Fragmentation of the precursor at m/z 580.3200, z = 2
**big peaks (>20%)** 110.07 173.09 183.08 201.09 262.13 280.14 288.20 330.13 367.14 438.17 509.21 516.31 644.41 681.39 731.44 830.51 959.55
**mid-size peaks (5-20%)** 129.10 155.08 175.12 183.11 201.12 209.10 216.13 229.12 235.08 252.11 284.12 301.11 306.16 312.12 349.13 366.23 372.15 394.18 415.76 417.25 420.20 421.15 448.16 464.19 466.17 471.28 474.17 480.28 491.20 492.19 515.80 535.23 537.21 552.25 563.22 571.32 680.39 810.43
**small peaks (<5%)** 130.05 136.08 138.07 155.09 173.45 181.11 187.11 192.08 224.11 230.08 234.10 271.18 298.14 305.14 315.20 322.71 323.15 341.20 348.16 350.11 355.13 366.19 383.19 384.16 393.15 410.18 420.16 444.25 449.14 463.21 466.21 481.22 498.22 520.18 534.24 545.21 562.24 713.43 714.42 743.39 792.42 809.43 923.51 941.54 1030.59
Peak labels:
mz,ion
731.44,y6
830.51,y7
288.20,y2
516.31,y4
644.41,y5
201.09,b2
330.13,b3
183.08,b2-H2O
173.09,a2
959.55,y8
312.12,b3-H2O
175.12,y1
571.32,precursor-H2O^2
417.25,y3
471.28,y8-H2O^2
366.23,y6^2
216.13,internal SK
415.76,y7^2
515.80,y9^2
480.28,y8^2
201.12,internal EV-CO
229.12,internal EV
714.42,y6-NH3
322.71,y5^2
941.54,y8-H2O
498.22,b5-H2O
713.43,y6-H2O
315.20,internal VSK
271.18,y2-NH3
1030.59,y9
444.25,internal EVSK
187.11,internal VS
743.39,b7
Potential peptides:
1) EAEVSKVEIR [secure, 99%]
Precursor mass error: +0.9 ppm
Share of listed intensity explained: 44%
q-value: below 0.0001
Protein's organism: Fusobacterium nucleatum
Measured neutral mass: 1158.625 Da
Stretches of unproven order: none

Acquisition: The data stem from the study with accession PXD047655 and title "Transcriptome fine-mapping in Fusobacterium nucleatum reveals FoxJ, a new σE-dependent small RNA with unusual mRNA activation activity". Biological source: Fusobacterium nucleatum subsp. nucleatum ATCC 23726. Recorded for this sample: strain: ATCC 23726; material: cells; genome: NZ_CP028109.1. Protein digestion was performed with trypsin. Fragmentation was carried out by HCD, with Orbitrap Fusion as the instrument.